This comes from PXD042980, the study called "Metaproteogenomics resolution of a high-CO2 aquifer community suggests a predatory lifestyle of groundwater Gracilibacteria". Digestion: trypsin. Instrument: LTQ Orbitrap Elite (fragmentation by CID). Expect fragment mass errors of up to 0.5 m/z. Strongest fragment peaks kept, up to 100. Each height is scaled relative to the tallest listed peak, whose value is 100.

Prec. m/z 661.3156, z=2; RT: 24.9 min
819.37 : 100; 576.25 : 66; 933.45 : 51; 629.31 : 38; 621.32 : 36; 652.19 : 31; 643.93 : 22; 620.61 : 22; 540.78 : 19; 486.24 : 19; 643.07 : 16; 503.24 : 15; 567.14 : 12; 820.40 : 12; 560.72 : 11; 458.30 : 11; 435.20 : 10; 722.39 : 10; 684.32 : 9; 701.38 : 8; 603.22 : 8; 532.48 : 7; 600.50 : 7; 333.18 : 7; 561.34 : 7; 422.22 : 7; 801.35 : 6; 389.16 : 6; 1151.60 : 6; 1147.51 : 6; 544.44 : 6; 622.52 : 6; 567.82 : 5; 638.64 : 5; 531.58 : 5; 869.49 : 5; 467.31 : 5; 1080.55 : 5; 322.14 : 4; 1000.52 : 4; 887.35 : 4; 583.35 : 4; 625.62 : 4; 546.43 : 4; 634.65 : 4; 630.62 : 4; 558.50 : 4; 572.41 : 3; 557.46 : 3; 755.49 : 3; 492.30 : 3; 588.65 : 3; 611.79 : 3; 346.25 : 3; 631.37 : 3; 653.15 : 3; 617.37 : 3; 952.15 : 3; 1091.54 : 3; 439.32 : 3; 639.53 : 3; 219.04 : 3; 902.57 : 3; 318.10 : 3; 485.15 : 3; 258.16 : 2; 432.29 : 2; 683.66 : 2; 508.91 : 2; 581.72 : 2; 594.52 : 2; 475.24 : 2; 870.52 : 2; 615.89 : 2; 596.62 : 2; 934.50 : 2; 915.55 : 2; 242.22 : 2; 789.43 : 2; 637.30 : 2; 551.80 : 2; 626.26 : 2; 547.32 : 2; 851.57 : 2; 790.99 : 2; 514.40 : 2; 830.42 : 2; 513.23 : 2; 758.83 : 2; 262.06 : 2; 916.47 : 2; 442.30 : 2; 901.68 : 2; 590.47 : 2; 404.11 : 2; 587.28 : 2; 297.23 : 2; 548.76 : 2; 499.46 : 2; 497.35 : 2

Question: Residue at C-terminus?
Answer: Arginine (R).

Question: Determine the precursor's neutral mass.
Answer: Neutral mass: 1320.617 Da; formula: (m/z − 1.00728) × 2.

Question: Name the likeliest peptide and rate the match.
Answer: AVAM[+15.9949]NPTEGLM[+15.9949]R
Estimated probability: 0.99

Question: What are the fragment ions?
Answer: 322.14 (y2 +M[+15.9949]R); 435.20 (y3 +L); 492.30 (y4 +G); 621.32 (y5 +E); 722.39 (y6 +T); 819.37 (y7 +P); 933.45 (y8 +N); 1080.55 (y9 +M[+15.9949]); 540.78 (y9 2+); 1151.60 (y10 +A); 576.25 (y10 2+); 242.22 (b3 +AVA); 389.16 (b4 +M[+15.9949]); 503.24 (b5 +N); 701.38 (b7 +PT); 830.42 (b8 +E); 887.35 (b9 +G); 1000.52 (b10 +L); 1147.51 (b11 +M[+15.9949]); 801.35 (y7-H2O); 915.55 (y8-H2O); 458.30 (y8-H2O 2+); 485.15 (b5-H2O); 486.24 (b5-NH3); 583.35 (b6-NH3); 684.32 (b7-NH3); 869.49 (b9-H2O); 652.19 (prec-H2O 2+); 820.40 (y7 iso1); 934.50 (y8 iso1)